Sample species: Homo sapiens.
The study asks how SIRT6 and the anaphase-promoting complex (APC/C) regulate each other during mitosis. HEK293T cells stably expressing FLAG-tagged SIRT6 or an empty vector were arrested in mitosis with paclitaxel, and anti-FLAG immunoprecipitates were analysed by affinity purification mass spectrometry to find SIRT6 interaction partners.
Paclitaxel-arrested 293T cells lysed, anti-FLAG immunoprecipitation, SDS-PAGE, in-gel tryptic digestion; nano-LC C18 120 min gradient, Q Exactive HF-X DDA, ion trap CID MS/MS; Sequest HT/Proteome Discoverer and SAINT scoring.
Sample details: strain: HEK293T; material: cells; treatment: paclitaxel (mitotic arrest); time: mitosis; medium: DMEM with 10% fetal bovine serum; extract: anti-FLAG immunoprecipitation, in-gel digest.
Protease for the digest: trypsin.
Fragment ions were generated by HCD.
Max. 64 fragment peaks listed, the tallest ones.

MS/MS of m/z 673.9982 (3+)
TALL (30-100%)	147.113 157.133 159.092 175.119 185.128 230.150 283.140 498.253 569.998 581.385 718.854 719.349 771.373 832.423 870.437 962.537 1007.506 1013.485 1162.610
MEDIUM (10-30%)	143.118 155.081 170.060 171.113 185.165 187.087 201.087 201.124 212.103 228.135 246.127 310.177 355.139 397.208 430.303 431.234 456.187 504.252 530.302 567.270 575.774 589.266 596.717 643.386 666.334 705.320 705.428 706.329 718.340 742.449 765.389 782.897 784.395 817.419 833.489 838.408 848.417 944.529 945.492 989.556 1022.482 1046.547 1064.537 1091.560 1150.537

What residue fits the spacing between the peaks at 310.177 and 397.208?
The observed gap, 87.031, agrees with the residue mass of serine (S), 87.032.

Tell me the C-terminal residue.
K (lysine).

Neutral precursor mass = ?
The value is 2018.973 Da, the product of (m/z − 1.00728) and 3.

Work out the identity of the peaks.
147.11	y_1 +K
310.18	y_2 +Y
397.21	y_3 +S
498.25	y_4 +T
771.37	y_6 +C[Carbamidomethyl]I
870.44	y_7 +V
1007.51	y_8 +H
504.25	y_8 2+
718.85	y_12 2+
782.90	y_13 2+ +K
355.14	b_3 +[Gln->pyro-Glu]-QGW
456.19	b_4 +T
1013.49	b_9
1150.54	b_10 +H
575.77	b_10 2+
705.32	b_12 2+ +VC[Carbamidomethyl]
283.14	int. PNA
567.27	int. PNAFH
666.33	int. PNAFHV
159.09	immonium W
719.35	y_12 2+ M+1

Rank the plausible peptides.
[Gln->pyro-Glu]-QGWTKPNAFHVC[Carbamidomethyl]ITSYK
Estimated confidence: secure

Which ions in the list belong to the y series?
y1, y2, y3, y4, y6, y7, y8, y12 and y13.

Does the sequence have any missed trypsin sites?
Zero missed sites.